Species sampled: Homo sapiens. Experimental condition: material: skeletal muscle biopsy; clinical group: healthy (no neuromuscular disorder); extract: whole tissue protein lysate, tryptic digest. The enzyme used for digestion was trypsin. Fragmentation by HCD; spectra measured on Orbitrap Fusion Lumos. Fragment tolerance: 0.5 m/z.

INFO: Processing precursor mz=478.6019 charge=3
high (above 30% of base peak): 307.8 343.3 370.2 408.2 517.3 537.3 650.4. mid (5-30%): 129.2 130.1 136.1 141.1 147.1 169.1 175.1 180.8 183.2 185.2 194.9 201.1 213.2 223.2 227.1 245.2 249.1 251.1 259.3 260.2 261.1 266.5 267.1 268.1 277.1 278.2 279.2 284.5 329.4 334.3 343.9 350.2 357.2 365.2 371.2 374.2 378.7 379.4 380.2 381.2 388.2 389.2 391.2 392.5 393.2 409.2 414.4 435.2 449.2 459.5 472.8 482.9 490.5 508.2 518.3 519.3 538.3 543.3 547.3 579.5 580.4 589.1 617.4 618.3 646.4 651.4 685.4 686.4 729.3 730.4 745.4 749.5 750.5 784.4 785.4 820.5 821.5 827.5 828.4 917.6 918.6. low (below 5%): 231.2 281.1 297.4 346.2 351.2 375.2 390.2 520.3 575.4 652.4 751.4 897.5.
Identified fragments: {"147.1": "y1", "260.2": "y2", "374.2": "y3", "537.3": "y4", "650.4": "y5", "749.5": "y6", "820.5": "y7", "917.6": "y8", "459.5": "y8^2", "251.1": "b2", "388.2": "b3", "194.9": "b3^2", "517.3": "b4", "259.3": "b4^2", "307.8": "b5^2", "685.4": "b6", "343.3": "b6^2", "784.4": "b7", "897.5": "b8", "449.2": "b8^2", "357.2": "y3-NH3", "370.2": "b3-H2O", "223.2": "a2", "472.8": "parent-H2O^3", "136.1": "immonium Y", "371.2": "b3-H2O 13C", "538.3": "y4 13C", "785.4": "b7 13C", "821.5": "y7 13C", "918.6": "y8 13C"}
Hits:
* HLHEPAVLYNLK (secure, 99%)
PTMs: none
Chemical formula: C67H104N18O17
Mass error: +0.8 ppm
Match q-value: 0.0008
Precursor neutral mass: 1432.784 Da
Cleavage: one end was not made by the enzyme
Order not shown by the fragments: H1-L2